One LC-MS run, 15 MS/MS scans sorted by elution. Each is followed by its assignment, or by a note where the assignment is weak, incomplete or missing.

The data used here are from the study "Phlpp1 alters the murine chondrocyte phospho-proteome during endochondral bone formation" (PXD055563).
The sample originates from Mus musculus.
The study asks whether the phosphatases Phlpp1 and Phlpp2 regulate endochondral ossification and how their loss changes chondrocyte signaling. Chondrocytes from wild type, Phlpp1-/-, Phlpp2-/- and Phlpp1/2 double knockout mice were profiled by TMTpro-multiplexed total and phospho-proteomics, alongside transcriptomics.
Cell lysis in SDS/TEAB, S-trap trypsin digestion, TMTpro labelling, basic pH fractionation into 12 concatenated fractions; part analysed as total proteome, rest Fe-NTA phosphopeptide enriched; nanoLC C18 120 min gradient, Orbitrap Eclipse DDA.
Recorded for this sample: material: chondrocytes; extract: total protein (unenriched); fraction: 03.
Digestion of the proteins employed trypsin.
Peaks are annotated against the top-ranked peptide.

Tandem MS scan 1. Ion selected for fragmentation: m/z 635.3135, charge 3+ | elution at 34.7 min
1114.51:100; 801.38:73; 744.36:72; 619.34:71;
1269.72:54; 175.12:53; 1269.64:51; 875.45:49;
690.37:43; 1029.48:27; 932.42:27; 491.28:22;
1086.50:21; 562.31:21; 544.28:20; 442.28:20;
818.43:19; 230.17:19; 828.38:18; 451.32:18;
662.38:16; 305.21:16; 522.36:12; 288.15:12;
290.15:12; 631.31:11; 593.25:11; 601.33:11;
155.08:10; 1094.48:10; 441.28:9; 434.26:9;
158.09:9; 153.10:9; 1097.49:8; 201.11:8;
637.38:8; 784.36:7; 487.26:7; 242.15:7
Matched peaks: [(175.12, "y1"), (487.26, "y5"), (544.28, "y6"), (631.31, "y7"), (744.36, "y8"), (801.38, "y9"), (932.42, "y10"), (1029.48, "y11"), (1086.50, "y12"), (491.28, "b2"), (562.31, "b3"), (619.34, "b4"), (690.37, "b5"), (818.43, "b6"), (875.45, "b7"), (158.09, "y1-NH3"), (784.36, "y9-NH3"), (601.33, "b4-H2O"), (662.38, "a5"), (155.08, "internal GP"), (305.21, "whole tag")]
Peptide: (tmtpro)-GEAGAQGPMGP(ox)SGP(ox)AGAR, likely, 75%

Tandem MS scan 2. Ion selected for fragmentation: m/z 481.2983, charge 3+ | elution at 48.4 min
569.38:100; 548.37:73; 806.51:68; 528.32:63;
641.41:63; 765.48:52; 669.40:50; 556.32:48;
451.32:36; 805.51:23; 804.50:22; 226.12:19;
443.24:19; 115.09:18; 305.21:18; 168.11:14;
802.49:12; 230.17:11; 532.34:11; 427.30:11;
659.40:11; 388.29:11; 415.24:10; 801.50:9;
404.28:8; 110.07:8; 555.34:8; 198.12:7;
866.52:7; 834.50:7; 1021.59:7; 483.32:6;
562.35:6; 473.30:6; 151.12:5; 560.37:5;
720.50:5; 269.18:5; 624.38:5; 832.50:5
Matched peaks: [(451.32, "y1"), (548.37, "y2"), (443.24, "b4"), (556.32, "b5"), (669.40, "b6"), (659.40, "y3-NH3"), (415.24, "a4"), (528.32, "a5"), (641.41, "a6"), (305.21, "whole tag")]
Peptide: RQSAILPQPK(tmtpro), confident, 99%
Modifications: a TMTpro tag on K10
Share of listed intensity explained: 45%
Cleavages seen: 5 of 9

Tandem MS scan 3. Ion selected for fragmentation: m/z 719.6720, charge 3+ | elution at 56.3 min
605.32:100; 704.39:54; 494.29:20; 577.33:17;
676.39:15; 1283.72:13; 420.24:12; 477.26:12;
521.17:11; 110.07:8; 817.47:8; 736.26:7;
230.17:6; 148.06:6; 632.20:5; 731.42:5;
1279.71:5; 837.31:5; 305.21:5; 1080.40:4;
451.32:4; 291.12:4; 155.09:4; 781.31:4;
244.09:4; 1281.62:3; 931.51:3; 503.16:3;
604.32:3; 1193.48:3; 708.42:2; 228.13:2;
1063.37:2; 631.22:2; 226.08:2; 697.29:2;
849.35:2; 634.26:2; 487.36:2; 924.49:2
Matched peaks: [(148.06, "y1"), (781.31, "y6"), (420.24, "b1"), (477.26, "b2"), (605.32, "b3"), (704.39, "b4"), (817.47, "b5"), (931.51, "b6"), (577.33, "a3"), (676.39, "a4"), (226.08, "internal NE-H2O"), (228.13, "internal QV"), (244.09, "internal NE"), (291.12, "internal H(ox)H"), (521.17, "internal H(ox)HDD"), (110.07, "Imm-H"), (305.21, "whole tag")]
Peptide: (tmtpro)-DGQVINETSQH(ox)HDDLE, unlikely, 35% or (tmtpro)-DGQVINETSQHH(ox)DDLE, unlikely, 35%
These differ only in where the modification sits.

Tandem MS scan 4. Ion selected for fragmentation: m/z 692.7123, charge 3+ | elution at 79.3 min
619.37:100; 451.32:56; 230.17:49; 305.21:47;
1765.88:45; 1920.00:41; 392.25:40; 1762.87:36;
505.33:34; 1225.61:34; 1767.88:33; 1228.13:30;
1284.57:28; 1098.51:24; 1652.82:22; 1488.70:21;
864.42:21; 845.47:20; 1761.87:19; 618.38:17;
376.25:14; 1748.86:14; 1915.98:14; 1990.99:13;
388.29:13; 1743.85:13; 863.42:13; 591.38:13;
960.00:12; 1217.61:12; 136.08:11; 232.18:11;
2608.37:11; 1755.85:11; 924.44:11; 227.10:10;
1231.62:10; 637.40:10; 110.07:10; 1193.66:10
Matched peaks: [(451.32, "y1"), (1231.62, "y8"), (376.25, "b1"), (618.38, "b3"), (136.08, "Imm-Y"), (305.21, "whole tag")]
Peptide: (tmtpro)-AIEINPDSAQPYK(tmtpro) plus a sodium ion in place of a proton (+21.982 Da), site not determined, possible, 40%

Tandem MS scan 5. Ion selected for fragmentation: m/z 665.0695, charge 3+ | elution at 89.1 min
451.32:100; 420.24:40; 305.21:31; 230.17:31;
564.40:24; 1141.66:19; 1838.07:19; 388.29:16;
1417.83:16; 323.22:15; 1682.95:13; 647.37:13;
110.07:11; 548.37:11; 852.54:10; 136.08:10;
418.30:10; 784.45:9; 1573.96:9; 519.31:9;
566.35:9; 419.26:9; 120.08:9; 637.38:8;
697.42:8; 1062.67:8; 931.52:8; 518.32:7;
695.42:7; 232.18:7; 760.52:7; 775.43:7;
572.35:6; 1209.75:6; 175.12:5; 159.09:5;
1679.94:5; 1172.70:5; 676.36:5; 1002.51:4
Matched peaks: [(451.32, "y1"), (566.35, "y2"), (637.38, "y3"), (784.45, "y4"), (931.52, "y5"), (1141.66, "y7"), (1573.96, "y8"), (420.24, "b1"), (852.54, "b2"), (1062.67, "b4"), (1209.75, "b5"), (120.08, "Imm-F"), (305.21, "whole tag")]
Peptide: (tmtpro)-N(deam)K(tmtpro)PLFFADK(tmtpro), confident, 99%
Modifications: a TMTpro tag on the N-terminus, deamidation on N1, a TMTpro tag on K2 and a TMTpro tag on K9
Share of listed intensity explained: 48%
Cleavages seen: 7 of 8
Organism: Mus musculus

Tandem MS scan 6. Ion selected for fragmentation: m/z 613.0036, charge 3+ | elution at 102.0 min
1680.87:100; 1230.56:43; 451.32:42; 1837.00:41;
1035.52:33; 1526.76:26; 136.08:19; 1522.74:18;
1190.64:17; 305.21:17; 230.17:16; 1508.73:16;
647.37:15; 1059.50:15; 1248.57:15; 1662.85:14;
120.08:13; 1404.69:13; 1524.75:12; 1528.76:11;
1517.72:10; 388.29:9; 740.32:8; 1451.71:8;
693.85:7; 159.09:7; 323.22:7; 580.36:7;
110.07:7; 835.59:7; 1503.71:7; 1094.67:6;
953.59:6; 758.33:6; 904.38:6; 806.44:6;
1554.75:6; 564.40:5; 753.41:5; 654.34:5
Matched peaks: [(451.32, "y1"), (1190.64, "y7"), (647.37, "b3"), (1059.50, "b6"), (1837.00, "p"), (120.08, "Imm-F"), (305.21, "whole tag")]
Peptide: (tmtpro)-NLDFQDVLDK(tmtpro), carrying a sodium ion in place of a proton (+21.982 Da) at an undetermined site, possible, 40%

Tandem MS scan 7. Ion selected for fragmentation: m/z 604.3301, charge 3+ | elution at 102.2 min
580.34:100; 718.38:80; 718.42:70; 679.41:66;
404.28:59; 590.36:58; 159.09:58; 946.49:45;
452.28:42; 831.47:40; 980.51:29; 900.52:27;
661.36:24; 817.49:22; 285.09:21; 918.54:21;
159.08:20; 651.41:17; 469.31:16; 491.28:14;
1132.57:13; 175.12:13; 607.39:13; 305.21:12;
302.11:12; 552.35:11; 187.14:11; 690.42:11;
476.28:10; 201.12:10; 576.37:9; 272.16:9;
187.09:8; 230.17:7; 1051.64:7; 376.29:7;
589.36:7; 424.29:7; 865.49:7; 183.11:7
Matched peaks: [(175.12, "y1"), (476.28, "y4"), (661.36, "y6"), (718.38, "y7"), (831.47, "y8"), (946.49, "y9"), (1132.57, "y10"), (452.28, "b1"), (580.34, "b2"), (679.41, "b3"), (865.49, "b4"), (980.51, "b5"), (424.29, "a1"), (552.35, "a2"), (651.41, "a3"), (183.11, "internal SI-H2O"), (201.12, "internal SI"), (302.11, "internal WD"), (159.09, "Imm-W"), (305.21, "whole tag")]
Peptide: (tmtpro)-FQVWDLGGQTSIR, confident, 99%
Modifications: a TMTpro tag on the N-terminus
Share of listed intensity explained: 59%
Cleavages seen: 9 of 12
Organism: Mus musculus

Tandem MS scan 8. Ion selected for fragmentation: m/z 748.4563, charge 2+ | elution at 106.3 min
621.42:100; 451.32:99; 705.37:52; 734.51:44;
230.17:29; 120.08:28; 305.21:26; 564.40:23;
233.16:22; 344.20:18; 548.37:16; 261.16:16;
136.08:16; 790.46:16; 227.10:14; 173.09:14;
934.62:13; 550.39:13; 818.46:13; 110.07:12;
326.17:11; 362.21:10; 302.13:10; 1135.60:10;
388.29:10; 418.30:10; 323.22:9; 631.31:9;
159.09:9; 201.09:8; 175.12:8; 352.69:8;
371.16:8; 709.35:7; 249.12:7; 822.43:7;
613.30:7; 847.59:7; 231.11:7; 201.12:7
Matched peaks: [(451.32, "y1"), (564.40, "y2"), (621.42, "y3"), (734.51, "y4"), (847.59, "y5"), (934.62, "y6"), (261.16, "b2"), (362.21, "b3"), (344.20, "b3-H2O"), (631.31, "b6-H2O"), (233.16, "a2"), (173.09, "internal TA"), (201.09, "internal AE"), (201.12, "internal SL"), (231.11, "internal FT-H2O"), (249.12, "internal FT"), (302.13, "internal TAE"), (120.08, "Imm-F"), (305.21, "whole tag")]
Peptide: LFTAESLIGLK(tmtpro), confident, 99%
Modifications: a TMTpro tag on K11
Share of listed intensity explained: 62%
Cleavages seen: 8 of 10
Organism: Mus musculus

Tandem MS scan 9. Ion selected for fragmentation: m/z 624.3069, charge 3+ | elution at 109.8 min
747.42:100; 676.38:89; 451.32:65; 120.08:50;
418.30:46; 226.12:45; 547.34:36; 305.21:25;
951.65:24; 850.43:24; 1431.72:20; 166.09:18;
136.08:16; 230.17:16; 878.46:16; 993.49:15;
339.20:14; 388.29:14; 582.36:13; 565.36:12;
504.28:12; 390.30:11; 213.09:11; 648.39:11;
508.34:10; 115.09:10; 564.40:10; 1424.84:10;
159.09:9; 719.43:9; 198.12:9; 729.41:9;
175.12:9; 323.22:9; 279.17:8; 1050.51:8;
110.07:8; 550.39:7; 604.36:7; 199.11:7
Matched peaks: [(166.09, "y1"), (279.17, "y2"), (504.28, "y4"), (418.30, "b1"), (547.34, "b2"), (676.38, "b3"), (747.42, "b4"), (878.46, "b5"), (993.49, "b6"), (1050.51, "b7"), (729.41, "b4-H2O"), (390.30, "a1"), (648.39, "a3"), (719.43, "a4"), (198.12, "internal PQ-CO"), (199.11, "internal TP"), (226.12, "internal PQ"), (339.20, "internal PQL"), (120.08, "Imm-F"), (305.21, "whole tag")]
Peptide: (tmtpro)-IEEAMDGSETPQLF, confident, 99%
Modifications: a TMTpro tag on the N-terminus
Share of listed intensity explained: 64%
Cleavages seen: 10 of 13
Organism: Mus musculus
Specificity: one end was not made by the enzyme

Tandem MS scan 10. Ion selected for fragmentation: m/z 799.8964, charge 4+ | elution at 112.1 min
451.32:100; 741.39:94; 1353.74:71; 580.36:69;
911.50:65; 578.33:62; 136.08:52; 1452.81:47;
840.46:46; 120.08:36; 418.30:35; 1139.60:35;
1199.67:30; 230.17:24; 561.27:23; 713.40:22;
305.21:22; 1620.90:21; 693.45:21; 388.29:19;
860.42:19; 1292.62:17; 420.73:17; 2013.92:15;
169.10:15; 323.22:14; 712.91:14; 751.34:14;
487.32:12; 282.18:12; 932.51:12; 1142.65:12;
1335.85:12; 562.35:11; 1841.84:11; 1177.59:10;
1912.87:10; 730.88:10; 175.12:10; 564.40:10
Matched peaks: [(451.32, "y1"), (580.36, "y2"), (693.45, "y3"), (418.30, "b1"), (578.33, "b2"), (741.39, "b3"), (840.46, "b4"), (911.50, "b5"), (1139.60, "b7"), (1841.84, "b12"), (1912.87, "b13"), (2013.92, "b14"), (562.35, "y2-H2O"), (120.08, "Imm-F"), (136.08, "Imm-Y"), (305.21, "whole tag")]
Peptide: (tmtpro)-LC(cam)YVALDFEQEM(ox)ATAASSSSLEK(tmtpro) with a sodium ion in place of a proton (+21.982 Da); the site is not settled, probable, 90%

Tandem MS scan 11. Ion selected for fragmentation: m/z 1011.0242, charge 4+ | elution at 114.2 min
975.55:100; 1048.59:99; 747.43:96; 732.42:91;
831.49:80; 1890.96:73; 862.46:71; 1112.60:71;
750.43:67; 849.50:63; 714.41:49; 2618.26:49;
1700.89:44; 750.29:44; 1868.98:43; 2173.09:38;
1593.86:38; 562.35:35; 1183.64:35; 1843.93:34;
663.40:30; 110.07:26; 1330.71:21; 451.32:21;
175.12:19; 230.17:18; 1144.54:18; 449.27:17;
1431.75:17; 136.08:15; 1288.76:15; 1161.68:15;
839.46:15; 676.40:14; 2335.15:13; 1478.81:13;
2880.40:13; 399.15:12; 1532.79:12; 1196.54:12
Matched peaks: [(175.12, "y1"), (676.40, "y6"), (747.43, "y7"), (862.46, "y8"), (975.55, "y9"), (1112.60, "y10"), (1183.64, "y11"), (1330.71, "y12"), (1431.75, "y13"), (1532.79, "y14"), (1700.89, "y16"), (1868.98, "y18"), (2335.15, "y22"), (2618.26, "y25"), (2880.40, "y27"), (449.27, "b2"), (562.35, "b3"), (663.40, "b4"), (750.43, "b5"), (849.50, "b6"), (1048.59, "b8"), (1161.68, "b9"), (1843.93, "b15"), (2173.09, "b18"), (732.42, "b5-H2O"), (831.49, "b6-H2O"), (110.07, "Imm-H"), (136.08, "Imm-Y")]
Peptide: (tmtpro)-GSITSVQAIYVPADDLTDPAPATTFAHLDATTVLSR with a sodium ion in place of a proton (+21.982 Da); the site is not settled, probable, 90%
Organism: Mus musculus

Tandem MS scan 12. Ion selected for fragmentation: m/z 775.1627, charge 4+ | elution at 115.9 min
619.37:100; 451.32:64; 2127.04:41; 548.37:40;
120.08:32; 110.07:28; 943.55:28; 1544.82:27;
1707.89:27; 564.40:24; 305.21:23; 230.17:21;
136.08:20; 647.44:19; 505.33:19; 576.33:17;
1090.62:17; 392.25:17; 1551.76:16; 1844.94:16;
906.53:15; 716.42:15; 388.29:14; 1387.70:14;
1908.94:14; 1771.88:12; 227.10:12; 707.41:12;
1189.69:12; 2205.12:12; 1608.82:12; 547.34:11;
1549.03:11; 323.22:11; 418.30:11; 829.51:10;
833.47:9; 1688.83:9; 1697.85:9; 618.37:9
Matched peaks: [(451.32, "y1"), (564.40, "y2"), (1608.82, "y11"), (1771.88, "y12"), (1908.94, "y13"), (392.25, "b1"), (505.33, "b2"), (619.37, "b3"), (716.42, "b4"), (829.51, "b5"), (943.55, "b7"), (1090.62, "b8"), (1189.69, "b9"), (1697.85, "b13"), (2127.04, "b17"), (647.44, "y3-CH4SO"), (1544.82, "y11-CH4SO"), (1707.89, "y12-CH4SO"), (1844.94, "y13-CH4SO"), (2205.12, "y17-CH4SO"), (110.07, "Imm-H"), (120.08, "Imm-F"), (136.08, "Imm-Y"), (305.21, "whole tag")]
Peptide: (tmtpro)-SINPLGGFVHYGEVTNDFIM(ox)LK(tmtpro) with a sodium ion in place of a proton (+21.982 Da) (unlocalised), probable, 90%

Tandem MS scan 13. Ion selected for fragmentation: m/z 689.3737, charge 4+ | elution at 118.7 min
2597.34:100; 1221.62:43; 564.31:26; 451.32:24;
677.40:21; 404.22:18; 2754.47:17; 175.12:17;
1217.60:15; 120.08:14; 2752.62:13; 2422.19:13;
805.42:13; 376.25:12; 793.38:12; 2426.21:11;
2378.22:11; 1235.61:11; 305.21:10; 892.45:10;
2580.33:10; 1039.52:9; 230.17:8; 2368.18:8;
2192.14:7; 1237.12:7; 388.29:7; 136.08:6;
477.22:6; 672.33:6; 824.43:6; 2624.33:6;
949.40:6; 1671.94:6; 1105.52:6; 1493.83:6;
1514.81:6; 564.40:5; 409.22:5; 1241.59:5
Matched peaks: [(175.12, "y1"), (409.22, "y3"), (805.42, "y7"), (376.25, "b1"), (1105.52, "b7"), (2754.47, "p"), (120.08, "Imm-F"), (305.21, "whole tag")]
Peptide: (tmtpro)-AWSATFDELIGK(tmtpro)PIGEFSR with a sodium ion in place of a proton (+21.982 Da) (unlocalised), possible, 40%

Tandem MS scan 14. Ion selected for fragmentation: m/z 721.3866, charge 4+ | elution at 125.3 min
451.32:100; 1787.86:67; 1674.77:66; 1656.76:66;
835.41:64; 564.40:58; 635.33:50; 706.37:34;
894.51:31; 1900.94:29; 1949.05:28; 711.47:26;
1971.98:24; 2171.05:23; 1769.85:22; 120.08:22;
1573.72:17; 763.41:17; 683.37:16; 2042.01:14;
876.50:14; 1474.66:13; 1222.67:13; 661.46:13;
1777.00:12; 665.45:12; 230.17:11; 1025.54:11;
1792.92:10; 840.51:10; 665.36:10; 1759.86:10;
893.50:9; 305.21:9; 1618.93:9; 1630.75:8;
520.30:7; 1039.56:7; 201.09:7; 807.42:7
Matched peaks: none made
Peptide: not identified

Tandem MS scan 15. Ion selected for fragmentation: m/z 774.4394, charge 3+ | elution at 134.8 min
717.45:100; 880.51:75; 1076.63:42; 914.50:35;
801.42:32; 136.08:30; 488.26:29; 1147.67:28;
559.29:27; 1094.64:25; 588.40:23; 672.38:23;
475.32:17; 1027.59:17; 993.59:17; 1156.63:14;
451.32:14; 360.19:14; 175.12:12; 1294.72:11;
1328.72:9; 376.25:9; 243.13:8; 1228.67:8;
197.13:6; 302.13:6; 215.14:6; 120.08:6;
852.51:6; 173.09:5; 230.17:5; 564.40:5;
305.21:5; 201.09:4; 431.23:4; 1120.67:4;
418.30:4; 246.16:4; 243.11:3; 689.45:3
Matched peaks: [(175.12, "y1"), (246.16, "y2"), (431.23, "y4"), (488.26, "y5"), (559.29, "y6"), (672.38, "y7"), (801.42, "y8"), (914.50, "y9"), (1027.59, "y10"), (1156.63, "y11"), (1328.72, "y13"), (376.25, "b1"), (475.32, "b2"), (588.40, "b3"), (717.45, "b4"), (880.51, "b5"), (993.59, "b6"), (1094.64, "b7"), (1294.72, "b9"), (1076.63, "b7-H2O"), (1147.67, "b8-H2O"), (689.45, "a4"), (852.51, "a5"), (173.09, "internal TA"), (197.13, "internal LT-H2O"), (201.09, "internal AE"), (215.14, "internal LT"), (243.11, "internal AGN"), (243.13, "internal LE"), (302.13, "internal TAE"), (136.08, "Imm-Y"), (305.21, "whole tag")]
Peptide: (tmtpro)-AVLEYLTAEILELAGNAAR, confident, 99%
Modifications: a TMTpro tag on the N-terminus
Share of listed intensity explained: 91%
Cleavages seen: 17 of 18
Specificity: one end was not made by the enzyme